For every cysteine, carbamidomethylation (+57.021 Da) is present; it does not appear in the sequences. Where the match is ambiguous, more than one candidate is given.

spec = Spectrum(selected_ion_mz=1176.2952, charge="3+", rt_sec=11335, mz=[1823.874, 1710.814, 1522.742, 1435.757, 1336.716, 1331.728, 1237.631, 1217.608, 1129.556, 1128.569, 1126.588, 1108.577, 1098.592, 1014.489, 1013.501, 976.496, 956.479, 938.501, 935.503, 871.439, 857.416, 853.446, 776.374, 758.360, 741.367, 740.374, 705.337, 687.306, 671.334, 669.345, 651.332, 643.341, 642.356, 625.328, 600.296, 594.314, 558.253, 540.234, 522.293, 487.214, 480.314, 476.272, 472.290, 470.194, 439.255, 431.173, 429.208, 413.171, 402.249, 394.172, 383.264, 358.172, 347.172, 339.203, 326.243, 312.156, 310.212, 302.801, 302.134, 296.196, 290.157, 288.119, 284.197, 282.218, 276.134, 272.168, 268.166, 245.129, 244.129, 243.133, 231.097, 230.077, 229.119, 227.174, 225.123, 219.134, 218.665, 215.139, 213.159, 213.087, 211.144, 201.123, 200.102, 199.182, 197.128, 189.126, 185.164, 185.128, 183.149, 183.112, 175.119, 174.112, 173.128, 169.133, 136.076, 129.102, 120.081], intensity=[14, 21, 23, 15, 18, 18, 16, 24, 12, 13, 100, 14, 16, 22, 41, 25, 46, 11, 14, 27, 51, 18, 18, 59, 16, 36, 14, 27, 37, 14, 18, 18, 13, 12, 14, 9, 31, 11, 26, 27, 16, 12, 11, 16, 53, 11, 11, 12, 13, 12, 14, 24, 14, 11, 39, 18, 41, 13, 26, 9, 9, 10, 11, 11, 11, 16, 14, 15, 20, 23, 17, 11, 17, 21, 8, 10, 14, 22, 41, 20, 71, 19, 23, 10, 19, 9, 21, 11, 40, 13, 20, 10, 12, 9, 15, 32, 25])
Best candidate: IEGSYHAVVGLPLVETEALIAQFLSLANDKEIS (probable)
Matched intensity: 39% | Bonds covered: 13 of 32 | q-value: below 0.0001 | Observed mass: 3525.864 Da | Residues the ladder does not order: I1-E2, G3-H6, A7-V8, P12-L13, V14-I20, A21-L24, S25-L26, N28-D29, K30-E31, I32-S33
Explained peaks:
- 219.134: y2 +IS
- 476.272: y4 +KE
- 705.337: y6 +ND
- 776.374: y7 +A
- 976.496: y9 +SL
- 1435.757: y13
- 243.133: b2 +IE
- 687.306: b6
- 857.416: b8 +AV
- 429.208: b8(2+)
- 956.479: b9 +V
- 1013.501: b10 +G
- 1126.588: b11 +L
- 1336.716: b13 +PL
- 201.123: y2-H2O
- 871.439: y8-H2O
- 225.123: b2-H2O
- 1108.577: b11-H2O
- 215.139: a2
- 1098.592: a11
- 268.166: GLP internal
- 302.134: TEA internal
- 310.212: PLV internal
- 347.172: AQF internal
- 358.172: NDK internal
- 431.173: ETEA internal
- 439.255: PLVE internal
- 487.214: NDKE internal
- 669.345: PLVETE internal
- 120.081: imm. F
- 136.076: imm. Y

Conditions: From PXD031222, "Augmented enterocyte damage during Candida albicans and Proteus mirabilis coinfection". The study covers Candida albicans and Proteus mirabilis HI4320. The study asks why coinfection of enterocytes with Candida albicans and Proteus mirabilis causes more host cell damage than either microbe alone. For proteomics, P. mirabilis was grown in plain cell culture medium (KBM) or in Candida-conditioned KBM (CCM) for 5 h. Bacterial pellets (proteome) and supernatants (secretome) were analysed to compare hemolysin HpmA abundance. Experimental condition: strain: HI4320; medium: KBM cell culture medium; treatment: none (unconditioned medium); time: 5 h. Proteolytic enzyme: trypsin. The spectra were recorded on Q Exactive HF.